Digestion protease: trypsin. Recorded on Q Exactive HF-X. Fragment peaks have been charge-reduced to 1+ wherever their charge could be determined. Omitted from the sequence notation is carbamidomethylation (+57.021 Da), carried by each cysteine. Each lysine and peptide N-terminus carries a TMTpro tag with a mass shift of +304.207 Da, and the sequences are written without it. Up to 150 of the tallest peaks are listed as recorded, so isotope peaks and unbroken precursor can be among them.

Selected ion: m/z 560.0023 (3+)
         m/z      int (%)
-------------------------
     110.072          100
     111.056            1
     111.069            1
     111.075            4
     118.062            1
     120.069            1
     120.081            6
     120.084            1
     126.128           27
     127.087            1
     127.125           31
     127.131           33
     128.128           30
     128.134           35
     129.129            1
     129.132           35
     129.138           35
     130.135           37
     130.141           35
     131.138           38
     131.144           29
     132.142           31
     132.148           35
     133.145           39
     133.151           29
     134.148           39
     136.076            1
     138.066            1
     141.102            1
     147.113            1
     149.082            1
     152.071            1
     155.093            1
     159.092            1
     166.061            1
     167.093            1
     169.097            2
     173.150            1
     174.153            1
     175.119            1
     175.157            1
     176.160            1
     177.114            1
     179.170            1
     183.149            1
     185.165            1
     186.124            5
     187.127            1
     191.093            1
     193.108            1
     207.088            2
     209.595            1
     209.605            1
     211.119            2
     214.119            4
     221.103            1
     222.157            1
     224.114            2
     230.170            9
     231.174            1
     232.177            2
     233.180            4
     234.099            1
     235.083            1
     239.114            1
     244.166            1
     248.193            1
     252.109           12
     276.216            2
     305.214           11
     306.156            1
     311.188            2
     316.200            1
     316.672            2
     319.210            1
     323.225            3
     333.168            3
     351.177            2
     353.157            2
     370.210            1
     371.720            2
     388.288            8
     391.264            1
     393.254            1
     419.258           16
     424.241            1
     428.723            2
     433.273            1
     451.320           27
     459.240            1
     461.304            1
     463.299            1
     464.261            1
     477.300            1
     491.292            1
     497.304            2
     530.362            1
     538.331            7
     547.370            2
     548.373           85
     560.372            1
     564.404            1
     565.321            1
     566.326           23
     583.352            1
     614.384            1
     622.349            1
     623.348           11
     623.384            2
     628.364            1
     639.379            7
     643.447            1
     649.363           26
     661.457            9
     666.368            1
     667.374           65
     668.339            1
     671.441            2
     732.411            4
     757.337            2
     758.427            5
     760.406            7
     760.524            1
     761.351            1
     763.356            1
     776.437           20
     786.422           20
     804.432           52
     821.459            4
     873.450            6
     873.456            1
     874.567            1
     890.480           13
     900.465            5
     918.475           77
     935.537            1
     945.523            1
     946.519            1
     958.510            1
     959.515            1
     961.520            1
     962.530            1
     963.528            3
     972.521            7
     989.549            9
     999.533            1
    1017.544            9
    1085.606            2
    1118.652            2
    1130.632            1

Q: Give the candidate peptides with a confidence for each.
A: NFTHNVLPK, 99%

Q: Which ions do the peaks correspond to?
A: imm. H 110.072, y2 548.373, b5 918.475, b3 667.374, b4 804.432, tag reporter 133.145, tag reporter 134.148, tag reporter 131.138, tag reporter 130.135, tag reporter 128.134, tag reporter 129.132, tag reporter 132.148, tag reporter 130.141, tag reporter 129.138, tag reporter 127.131, tag reporter 132.142, tag reporter 127.125, tag reporter 128.128, tag reporter 131.144, tag reporter 133.151, y1 451.320, tag reporter 126.128, b3-H2O 649.363, b2 566.326, a4 776.437, b4-H2O 786.422, b1 419.258, a5 890.480, HN internal 252.109, whole tag 305.214, y3 661.457, a6 989.549, b6 1017.544, a2 538.331, a3 639.379, imm. F 120.081, b5-H2O 900.465, NV-CO internal 186.124, NV internal 214.119, imm. H M+1 111.075, HNV internal 351.177, HN-CO internal 224.114, THN internal 353.157, TH-CO internal 211.119, TH internal 239.114, y3-H2O 643.447, a1 391.264, y4 760.524, y2-H2O 530.362, b6-H2O 999.533, HNVL internal 464.261, y5 874.567, b7 1130.632, TH-H2O internal 221.103, tag reporter 129.129, NV-CO internal M+1 187.127

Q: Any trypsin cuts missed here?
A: The peptide contains none.